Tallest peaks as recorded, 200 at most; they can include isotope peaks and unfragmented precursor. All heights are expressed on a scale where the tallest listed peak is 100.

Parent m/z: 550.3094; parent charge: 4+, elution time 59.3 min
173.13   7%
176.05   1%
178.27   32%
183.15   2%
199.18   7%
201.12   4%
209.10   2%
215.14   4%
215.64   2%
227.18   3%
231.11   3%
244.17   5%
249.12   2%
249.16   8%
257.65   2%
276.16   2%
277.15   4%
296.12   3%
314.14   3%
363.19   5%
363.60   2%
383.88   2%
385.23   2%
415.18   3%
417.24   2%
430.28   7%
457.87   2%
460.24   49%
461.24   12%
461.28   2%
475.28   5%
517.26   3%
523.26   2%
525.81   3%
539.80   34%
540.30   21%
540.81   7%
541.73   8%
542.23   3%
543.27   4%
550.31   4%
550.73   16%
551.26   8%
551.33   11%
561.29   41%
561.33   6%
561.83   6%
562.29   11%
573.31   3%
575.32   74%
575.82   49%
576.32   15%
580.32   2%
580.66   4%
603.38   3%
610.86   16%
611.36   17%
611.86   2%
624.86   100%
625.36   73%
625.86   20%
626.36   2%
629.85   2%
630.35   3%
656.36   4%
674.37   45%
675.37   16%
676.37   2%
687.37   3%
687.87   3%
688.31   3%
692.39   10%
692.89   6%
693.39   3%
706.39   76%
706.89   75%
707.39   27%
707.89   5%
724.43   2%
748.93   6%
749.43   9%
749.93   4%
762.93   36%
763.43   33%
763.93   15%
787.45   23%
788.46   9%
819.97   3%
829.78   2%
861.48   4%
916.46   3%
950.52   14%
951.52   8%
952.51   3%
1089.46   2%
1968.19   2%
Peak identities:
mz,ion
624.86,b11++
706.39,b12++
706.89,b12++ M+1
575.32,b10++
625.36,b11++ M+1
460.24,y4
575.82,b10++ M+1
674.37,y6
561.29,y5
762.93,b13++
539.80,b9++
763.43,b13++ M+1
707.39,b12++ M+2
787.45,y7
540.30,b9++ M+1
625.86,b11++ M+2
675.37,y6 M+1
763.93,b13++ M+2
576.32,b10++ M+2
950.52,y8
461.24,y4 M+1
562.29,y5 M+1
788.46,y7 M+1
249.16,int YL-CO
951.52,y8 M+1
540.81,b9++ M+2
173.13,int SL-CO
199.18,int LI-CO
363.19,y3
707.89,b12++ M+3
475.28,b8++
215.14,int IT
656.36,y6-H2O
201.12,int SL
861.48,b15-NH3++
550.31,precursor++++
543.27,y5-H2O
277.15,int YL
227.18,int LI
314.14,int PSE
415.18,int TPSE
296.12,int PSE-H2O
383.88,b10+++
626.36,b11++ M+3
385.23,y7-H2O++
676.37,y6 M+2
276.16,y2
Proposed sequence: RREPLPSLEAVYLITPSEK
P(correct): 99%
Chemical formula: C99H164N26O30 | Calculated monoisotopic mass: 2197.2107 Da | Share of listed intensity explained: 79% | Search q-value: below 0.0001 | Order not shown by the fragments: R1-L8, E18-K19

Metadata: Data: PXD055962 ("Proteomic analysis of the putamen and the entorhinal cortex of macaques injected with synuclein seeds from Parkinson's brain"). Experimental condition: organism: Papio (baboon). Proteolysis was carried out with trypsin. Tandem mass spectra were obtained on Orbitrap Fusion Lumos by means of HCD fragmentation.